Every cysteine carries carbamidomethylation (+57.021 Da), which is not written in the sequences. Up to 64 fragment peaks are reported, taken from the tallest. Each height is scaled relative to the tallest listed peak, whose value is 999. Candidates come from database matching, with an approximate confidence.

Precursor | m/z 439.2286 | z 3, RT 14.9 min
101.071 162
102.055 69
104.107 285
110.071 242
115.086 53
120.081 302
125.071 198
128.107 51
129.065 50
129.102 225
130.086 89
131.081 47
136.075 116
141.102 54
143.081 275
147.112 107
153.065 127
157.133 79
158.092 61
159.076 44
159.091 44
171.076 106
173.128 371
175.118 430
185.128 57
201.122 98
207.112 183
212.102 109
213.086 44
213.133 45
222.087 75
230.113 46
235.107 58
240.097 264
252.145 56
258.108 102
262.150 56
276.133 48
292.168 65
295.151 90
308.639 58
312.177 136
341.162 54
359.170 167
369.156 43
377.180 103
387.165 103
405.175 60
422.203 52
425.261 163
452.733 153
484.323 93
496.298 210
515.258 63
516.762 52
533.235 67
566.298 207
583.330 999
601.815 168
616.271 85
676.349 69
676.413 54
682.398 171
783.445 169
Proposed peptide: (+26.02)-GSSFQTVSALHR (very likely)
Mass error: -3.1 ppm | Intensity explained: 68% | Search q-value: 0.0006 | Precursor neutral mass: 1314.664 Da | Residues the ladder does not order: G1-S2
Peak labels:
immonium Q	101.071
immonium H	110.071
immonium F	120.081
SA-CO internal	131.081
a2	143.081
b2-H2O	153.065
AL-CO internal	157.133
y1-NH3	158.092
SA internal	159.076
b2	171.076
TV-CO internal	173.128
y1	175.118
AL internal	185.128
TV internal	201.122
SF-CO internal	207.112
y3²⁺	213.133
a3	230.113
SF internal	235.107
b3-H2O	240.097
b3	258.108
FQ internal	276.133
y5²⁺	292.168
y2-NH3	295.151
y2	312.177
a4	377.180
b4-H2O	387.165
b4	405.175
y3	425.261
y4	496.298
b5	533.235
y5-NH3	566.298
y5	583.330
b6-H2O	616.271
y6	682.398
y7	783.445

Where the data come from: Organism(s): Mus musculus. Sample details: genotype: wild type; treatment: anti-MCCA antibody pull-down. Protease: trypsin. Acquisition: HCD on Q Exactive.